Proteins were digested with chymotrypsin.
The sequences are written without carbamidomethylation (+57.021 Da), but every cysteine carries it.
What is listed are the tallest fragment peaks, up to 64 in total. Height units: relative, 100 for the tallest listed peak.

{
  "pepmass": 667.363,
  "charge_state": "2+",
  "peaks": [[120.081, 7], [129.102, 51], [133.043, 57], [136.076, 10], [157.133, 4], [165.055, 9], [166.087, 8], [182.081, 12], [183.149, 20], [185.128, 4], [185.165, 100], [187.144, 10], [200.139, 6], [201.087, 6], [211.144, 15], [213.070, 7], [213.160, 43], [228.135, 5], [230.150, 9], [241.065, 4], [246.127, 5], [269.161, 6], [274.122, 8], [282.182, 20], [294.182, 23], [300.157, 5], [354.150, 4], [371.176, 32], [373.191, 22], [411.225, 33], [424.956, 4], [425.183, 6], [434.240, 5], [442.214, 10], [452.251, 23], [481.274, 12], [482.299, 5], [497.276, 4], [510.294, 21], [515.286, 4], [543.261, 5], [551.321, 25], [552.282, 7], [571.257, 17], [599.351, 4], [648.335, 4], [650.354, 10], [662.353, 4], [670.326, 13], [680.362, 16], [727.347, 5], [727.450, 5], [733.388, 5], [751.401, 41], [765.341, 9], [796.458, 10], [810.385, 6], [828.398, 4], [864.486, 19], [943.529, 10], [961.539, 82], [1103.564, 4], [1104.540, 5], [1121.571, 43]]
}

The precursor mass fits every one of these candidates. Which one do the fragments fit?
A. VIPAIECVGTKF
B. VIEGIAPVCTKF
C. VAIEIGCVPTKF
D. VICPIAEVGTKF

Answer D: VICPIAEVGTKF. Matches (b and y ions) = 6 for A, 4 for B, 2 for C and 12 for D.

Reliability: 99%
Explained peaks:
y1: 166.087
y2: 294.182
y4: 452.251
y5: 551.321
y6: 680.362
y7: 751.401
y8: 864.486
y9: 961.539
y9++: 481.274
y10: 1121.571
b2: 213.160
b3: 373.191
y4-H2O: 434.240
y6-H2O: 662.353
y7-H2O: 733.388
y9-H2O: 943.529
y10-H2O: 1103.564
y10-NH3: 1104.540
y10-H2O++: 552.282
a2: 185.165
int(IA-CO): 157.133
int(PI-CO): 183.149
int(IA): 185.128
int(AE): 201.087
int(PI): 211.144
int(TK): 230.150
int(IC-CO): 246.127
int(IC): 274.122
int(PIA): 282.182
int(AEV): 300.157
int(ICP): 371.176
int(PIAE): 411.225
int(CPIA): 442.214
int(PIAEV): 510.294
imm. F: 120.081
imm. C(cam): 133.043